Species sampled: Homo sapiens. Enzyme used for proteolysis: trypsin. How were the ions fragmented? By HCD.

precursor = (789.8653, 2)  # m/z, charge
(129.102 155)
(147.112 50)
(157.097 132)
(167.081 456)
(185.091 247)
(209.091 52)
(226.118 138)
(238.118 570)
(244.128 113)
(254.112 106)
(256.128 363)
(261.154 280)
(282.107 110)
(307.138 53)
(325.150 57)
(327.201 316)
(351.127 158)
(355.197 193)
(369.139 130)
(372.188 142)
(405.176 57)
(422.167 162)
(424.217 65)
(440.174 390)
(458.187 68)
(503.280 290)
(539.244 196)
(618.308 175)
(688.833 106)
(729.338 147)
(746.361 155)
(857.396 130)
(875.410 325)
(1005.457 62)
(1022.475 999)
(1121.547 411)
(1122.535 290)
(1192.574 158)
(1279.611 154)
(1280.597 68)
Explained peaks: 129.102 (y1-18), 147.112 (y1), 157.097 (internal-SP-28), 167.081 (internal-SP-18), 185.091 (internal-SP), 238.118 (internal-PSA-18), 244.128 (y2-17), 256.128 (internal-PSA), 261.154 (y2), 282.107 (b3-18), 355.197 (internal-PSAV), 369.139 (b4-18), 372.188 (y3-18), 405.176 (internal-FEQ), 440.174 (b5-18), 458.187 (b5), 503.280 (y4), 539.244 (b6-18), 618.308 (y5), 688.833 (y12^2), 729.338 (y6-17), 746.361 (y6), 857.396 (y7-18), 875.410 (y7), 1005.457 (y8-17), 1022.475 (y8), 1121.547 (y9), 1192.574 (y10), 1279.611 (y11)
Proposed peptides: {"DSPSAVFEQDLENK": "near certain"}
Modified residues: none
Chemical formula: C67H103N17O27
Calculated monoisotopic mass: 1577.7209 Da
Precursor error: -3.1 ppm
Bond coverage: 11 of 13
Organism: Homo sapiens
Observed mass: 1577.716 Da
Residues whose order the peaks leave open: D1-S2, L11-E12